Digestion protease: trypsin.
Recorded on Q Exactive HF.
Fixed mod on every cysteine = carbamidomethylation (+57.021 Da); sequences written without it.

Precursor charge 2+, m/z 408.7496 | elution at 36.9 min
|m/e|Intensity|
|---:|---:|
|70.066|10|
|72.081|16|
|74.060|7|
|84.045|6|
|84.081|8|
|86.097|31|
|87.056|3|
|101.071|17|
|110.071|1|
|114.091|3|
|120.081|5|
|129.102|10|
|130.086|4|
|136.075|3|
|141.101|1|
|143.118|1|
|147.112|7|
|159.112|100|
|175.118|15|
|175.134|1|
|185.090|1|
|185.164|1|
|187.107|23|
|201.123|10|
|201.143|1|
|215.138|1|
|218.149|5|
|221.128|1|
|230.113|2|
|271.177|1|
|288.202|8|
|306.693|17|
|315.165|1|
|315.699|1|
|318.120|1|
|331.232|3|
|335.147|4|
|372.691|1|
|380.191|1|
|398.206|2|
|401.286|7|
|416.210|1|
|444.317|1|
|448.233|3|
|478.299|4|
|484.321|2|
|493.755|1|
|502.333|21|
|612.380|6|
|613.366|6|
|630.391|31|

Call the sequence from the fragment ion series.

Converting the precursor at m/z 408.7496 (2+) to neutral mass gives 815.485 Da.

With water plus a proton (19.018) as the starting point, the y ladder from the C-terminus reads:
y1 175.118: +156.100 = R
y2 288.202: +113.084 = L/I
y3 401.286: +113.084 = L/I
y4 502.333: +101.047 = T
y5 630.391: +128.058 = Q
Remainder from the last y ion to MH+: 186.10 = a mass that would fit S + V

In the b series, reading runs from the N-terminus and begins at a proton (1.007):
b2 187.107: +186.100 = a mass that would fit S + V
b3 315.165: +128.058 = Q
b4 416.210: +101.045 = T
From the final b ion to the whole peptide (MH+ minus water): 382.27 = a gap (residues unknown)

Partial sequence: (186.100 Da)QTLLR. L stands for leucine or isoleucine, which have the same mass.

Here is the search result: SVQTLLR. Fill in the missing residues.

SV accounts for the 186.100 gap (calc. 186.100).
Its calculated mass is 815.487 Da, and the precursor gives 815.485.

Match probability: 98%
Annotated peaks: 72.081 Imm-V | 74.060 Imm-T | 84.045 Imm-Q-NH3 | 86.097 Imm-L/I | 101.071 Imm-Q | 159.112 a2+ | 175.118 y1+ | 187.107 b2+ | 215.138 internal-TL | 230.113 internal-QT | 271.177 y2-NH3+ | 288.202 y2+ | 306.693 y5-H2O++ | 315.165 b3+ | 315.699 y5++ | 398.206 b4-H2O+ | 401.286 y3+ | 416.210 b4+ | 484.321 y4-H2O+ | 502.333 y4+ | 612.380 y5-H2O+ | 613.366 y5-NH3+ | 630.391 y5+